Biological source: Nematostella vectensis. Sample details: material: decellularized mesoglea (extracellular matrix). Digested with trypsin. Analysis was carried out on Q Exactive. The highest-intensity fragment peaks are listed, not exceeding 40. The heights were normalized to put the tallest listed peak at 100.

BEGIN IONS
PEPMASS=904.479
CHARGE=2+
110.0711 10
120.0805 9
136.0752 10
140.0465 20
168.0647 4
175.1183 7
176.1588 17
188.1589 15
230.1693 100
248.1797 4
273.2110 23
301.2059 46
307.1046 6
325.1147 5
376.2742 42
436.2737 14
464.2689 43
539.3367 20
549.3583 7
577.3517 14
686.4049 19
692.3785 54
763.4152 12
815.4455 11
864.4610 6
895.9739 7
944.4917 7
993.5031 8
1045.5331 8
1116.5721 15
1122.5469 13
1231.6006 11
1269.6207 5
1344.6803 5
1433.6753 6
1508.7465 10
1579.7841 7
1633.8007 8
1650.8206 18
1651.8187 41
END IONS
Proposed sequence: [+229.1629]-AYIDATEEFYK[+229.1629] 99%
PTMs: a TMT 6/10/11-plex tag on the N-terminus and a TMT 6/10/11-plex tag on K11
Chemical formula: C79[13C]8H128N14[15N]2O25
Theoretical neutral mass: 1806.9446 Da
Intensity explained: 73%
Backbone bonds with an ion: 10 of 10
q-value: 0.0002
Source protein: Cullin-5 (NEMVEDRAFT_v1g244232, A7SC24)
Precursor neutral mass: 1806.943 Da
Stretches of unproven order: none
Peaks accounted for: 120.0805 -> F immonium, 136.0752 -> Y immonium, 230.1693 -> intact tag, 273.2110 -> a1, 301.2059 -> b1, 376.2742 -> y1, 436.2737 -> a2, 464.2689 -> b2, 539.3367 -> y2, 549.3583 -> a3, 577.3517 -> b3, 686.4049 -> y3, 692.3785 -> b4, 763.4152 -> b5, 815.4455 -> y4, 864.4610 -> b6, 944.4917 -> y5, 993.5031 -> b7, 1045.5331 -> y6, 1116.5721 -> y7, 1122.5469 -> b8, 1231.6006 -> y8, 1269.6207 -> b9, 1344.6803 -> y9